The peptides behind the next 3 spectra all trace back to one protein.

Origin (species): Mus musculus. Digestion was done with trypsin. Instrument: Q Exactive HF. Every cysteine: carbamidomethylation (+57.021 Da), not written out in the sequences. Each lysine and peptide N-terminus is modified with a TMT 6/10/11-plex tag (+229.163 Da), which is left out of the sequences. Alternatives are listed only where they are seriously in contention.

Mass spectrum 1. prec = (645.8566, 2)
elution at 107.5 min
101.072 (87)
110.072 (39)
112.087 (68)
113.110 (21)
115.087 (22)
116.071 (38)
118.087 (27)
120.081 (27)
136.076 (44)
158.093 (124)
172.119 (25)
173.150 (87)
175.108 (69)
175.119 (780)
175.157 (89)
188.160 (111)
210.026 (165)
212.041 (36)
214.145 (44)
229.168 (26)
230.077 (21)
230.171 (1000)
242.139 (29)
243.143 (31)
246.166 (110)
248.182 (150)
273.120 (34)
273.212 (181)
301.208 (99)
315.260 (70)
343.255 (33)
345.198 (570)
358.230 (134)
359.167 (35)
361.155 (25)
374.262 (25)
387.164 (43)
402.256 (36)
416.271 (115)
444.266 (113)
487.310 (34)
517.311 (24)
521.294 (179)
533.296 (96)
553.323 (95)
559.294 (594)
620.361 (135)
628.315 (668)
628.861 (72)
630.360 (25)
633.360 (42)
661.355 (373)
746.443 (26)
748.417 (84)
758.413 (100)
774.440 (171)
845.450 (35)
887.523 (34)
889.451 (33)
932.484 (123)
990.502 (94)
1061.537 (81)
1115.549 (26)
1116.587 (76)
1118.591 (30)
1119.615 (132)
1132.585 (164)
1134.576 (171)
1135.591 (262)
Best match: ATMQILNDR
Est. probability: 99%
Fragment annotation: tag ion (230.171), y1 (175.119), b4 (661.355), a1 (273.212), b5 (774.440), y1-NH3 (158.093), y6 (758.413), b1 (301.208), b3 (533.296), y8 (990.502), imm. Q (101.072), b8 (1116.587), imm. R-NH3 (112.087), y3-NH3 (387.164), a4 (633.360), b2 (402.256), y2-NH3 (273.120), b6 (887.523), y7 (889.451), a5 (746.443), internal-TMQ (361.155), a2 (374.262), y5 (630.360)

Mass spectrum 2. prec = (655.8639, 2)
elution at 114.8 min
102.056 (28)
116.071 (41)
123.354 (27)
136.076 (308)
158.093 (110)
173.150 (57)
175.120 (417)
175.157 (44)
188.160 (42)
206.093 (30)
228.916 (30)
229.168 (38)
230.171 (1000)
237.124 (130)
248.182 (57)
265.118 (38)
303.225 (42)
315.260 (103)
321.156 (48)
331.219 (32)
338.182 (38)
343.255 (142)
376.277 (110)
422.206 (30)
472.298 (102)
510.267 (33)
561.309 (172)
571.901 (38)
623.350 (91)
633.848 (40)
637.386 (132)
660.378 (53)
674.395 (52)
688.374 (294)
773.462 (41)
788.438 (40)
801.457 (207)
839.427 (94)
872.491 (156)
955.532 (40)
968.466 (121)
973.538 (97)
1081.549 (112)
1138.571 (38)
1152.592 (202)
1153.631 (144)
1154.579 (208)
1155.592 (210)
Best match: LESEIATYR
Est. probability: 99%
Fragment annotation: tag ion (230.171), y1 (175.120), imm. Y (136.076), b4 (688.374), b5 (801.457), b6 (872.491), b1 (343.255), internal-TY-CO (237.124), y8 (968.466), y1-NH3 (158.093), a1 (315.260), b2 (472.298), b7 (973.538), y7 (839.427), y5 (623.350), a4 (660.378), y2-NH3 (321.156), a5 (773.462), b7-H2O (955.532), internal-TY (265.118), y2 (338.182), y4 (510.267), y3-NH3 (422.206), imm. E (102.056)

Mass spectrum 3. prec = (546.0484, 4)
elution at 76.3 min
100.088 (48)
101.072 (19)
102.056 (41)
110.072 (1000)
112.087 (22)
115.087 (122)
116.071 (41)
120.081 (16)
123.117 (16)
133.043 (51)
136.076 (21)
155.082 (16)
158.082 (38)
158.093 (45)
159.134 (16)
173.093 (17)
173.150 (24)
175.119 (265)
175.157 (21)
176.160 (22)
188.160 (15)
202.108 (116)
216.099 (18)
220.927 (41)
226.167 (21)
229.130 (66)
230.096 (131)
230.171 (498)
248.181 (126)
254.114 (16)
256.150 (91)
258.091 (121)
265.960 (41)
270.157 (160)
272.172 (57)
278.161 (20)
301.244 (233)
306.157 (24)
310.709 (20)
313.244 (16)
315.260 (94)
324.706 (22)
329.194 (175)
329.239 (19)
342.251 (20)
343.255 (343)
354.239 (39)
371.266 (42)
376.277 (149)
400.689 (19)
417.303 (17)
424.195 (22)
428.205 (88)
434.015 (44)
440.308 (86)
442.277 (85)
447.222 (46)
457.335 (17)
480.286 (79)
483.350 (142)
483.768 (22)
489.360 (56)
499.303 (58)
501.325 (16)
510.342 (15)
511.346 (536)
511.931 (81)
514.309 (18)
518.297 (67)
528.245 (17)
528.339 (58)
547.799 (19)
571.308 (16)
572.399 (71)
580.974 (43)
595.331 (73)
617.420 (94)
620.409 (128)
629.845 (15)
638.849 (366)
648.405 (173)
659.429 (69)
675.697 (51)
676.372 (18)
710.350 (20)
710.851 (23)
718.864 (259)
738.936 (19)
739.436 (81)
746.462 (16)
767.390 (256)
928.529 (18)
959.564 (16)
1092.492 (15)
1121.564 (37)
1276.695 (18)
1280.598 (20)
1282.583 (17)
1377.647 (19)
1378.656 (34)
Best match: LPAHPCSTECKPAVR
Est. probability: 99%
Fragment annotation: imm. H (110.072), b3 (511.346), tag ion (230.171), y9(2+) (638.849), b1 (343.255), y1 (175.119), y10(2+) (718.864), y11(2+) (767.390), b4 (648.405), a3 (483.350), internal-PC-CO (230.096), a4 (620.409), internal-PC (258.091), a1 (315.260), b2 (440.308), y4 (442.277), y11(3+) (511.931), y6(2+) (480.286), y8(2+) (595.331), internal-CK (518.297), imm. C(cam) (133.043), y1-NH3 (158.093), imm. E (102.056), internal-PAH (306.157), y10-NH3(2+) iso1 (710.851), b4(2+) (324.706), imm. R-NH3 (112.087), y10-NH3(2+) (710.350), y9 (1276.695), y6 (959.564), y9-H2O(2+) (629.845)

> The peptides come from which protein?
Keratin, type I cuticular Ha6 (Krt36, B1AQ75).

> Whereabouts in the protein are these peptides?
ATMQILNDR (95-103), LESEIATYR (386-394), LPAHPCSTECKPAVR (404-418).

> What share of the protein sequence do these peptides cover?
33 of 473 residues covered (7%).